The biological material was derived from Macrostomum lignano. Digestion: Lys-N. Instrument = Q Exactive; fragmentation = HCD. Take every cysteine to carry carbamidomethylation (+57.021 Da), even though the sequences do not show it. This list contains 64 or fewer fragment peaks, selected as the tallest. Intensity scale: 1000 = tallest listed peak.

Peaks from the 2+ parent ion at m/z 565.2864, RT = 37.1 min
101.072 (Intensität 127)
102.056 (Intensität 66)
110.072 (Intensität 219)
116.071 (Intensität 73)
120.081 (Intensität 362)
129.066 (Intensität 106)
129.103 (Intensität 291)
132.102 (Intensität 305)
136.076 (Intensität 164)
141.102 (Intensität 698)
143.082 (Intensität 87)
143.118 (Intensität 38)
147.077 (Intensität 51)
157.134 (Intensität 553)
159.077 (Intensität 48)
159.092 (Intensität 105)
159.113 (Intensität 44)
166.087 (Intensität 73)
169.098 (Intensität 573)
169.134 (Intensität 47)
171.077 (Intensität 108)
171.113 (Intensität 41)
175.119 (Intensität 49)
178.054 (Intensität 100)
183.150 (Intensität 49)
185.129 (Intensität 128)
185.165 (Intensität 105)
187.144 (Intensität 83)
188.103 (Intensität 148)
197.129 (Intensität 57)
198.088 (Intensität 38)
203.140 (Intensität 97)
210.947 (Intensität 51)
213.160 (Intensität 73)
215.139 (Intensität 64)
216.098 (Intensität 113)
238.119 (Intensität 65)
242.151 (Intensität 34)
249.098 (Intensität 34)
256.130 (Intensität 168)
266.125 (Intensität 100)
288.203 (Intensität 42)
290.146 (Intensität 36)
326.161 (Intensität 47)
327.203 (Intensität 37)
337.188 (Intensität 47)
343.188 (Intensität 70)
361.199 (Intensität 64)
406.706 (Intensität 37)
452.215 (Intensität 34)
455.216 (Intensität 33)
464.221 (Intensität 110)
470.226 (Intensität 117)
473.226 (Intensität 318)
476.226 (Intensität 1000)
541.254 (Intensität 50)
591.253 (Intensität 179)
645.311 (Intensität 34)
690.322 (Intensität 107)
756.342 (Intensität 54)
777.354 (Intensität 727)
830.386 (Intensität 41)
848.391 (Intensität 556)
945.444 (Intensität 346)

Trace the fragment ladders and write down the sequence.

Precursor at m/z 565.2864 and 2+, hence neutral mass 1128.558 Da.

y ions read from the C-terminal end; the starting point is water plus a proton (19.018):
y2 290.146: +271.128 = possibly D + R
y3 476.226: +186.080 = W
y4 591.253: +115.027 = D
y5 690.322: +99.069 = V
y6 777.354: +87.032 = S
y7 848.391: +71.037 = A
y8 945.444: +97.053 = P
Beyond the last y ion, up to the whole peptide (MH+): 184.12 = possibly A + L/I

What the steps support is [184.12 Da]PASVDW[271.128 Da]; they leave the rest open.

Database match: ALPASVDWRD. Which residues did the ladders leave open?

AL accounts for the 184.12 gap (calc. 184.121).
RD accounts for the 271.128 gap (calc. 271.128).
Calculated mass 1128.556 Da; observed 1128.558 Da.

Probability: 99%
Annotated peaks: internal PA-CO = 141.102, a2 = 157.134, internal AS = 159.077, immonium W = 159.092, internal PA = 169.098, b2 = 185.129, internal PAS-H2O = 238.119, internal PAS = 256.130, y2 = 290.146, internal WR = 343.188, y8-H2O++ = 464.221, internal PASVD = 470.226, y8++ = 473.226, y3 = 476.226, y4 = 591.253, y5 = 690.322, y6 = 777.354, y7-H2O = 830.386, y7 = 848.391, y8 = 945.444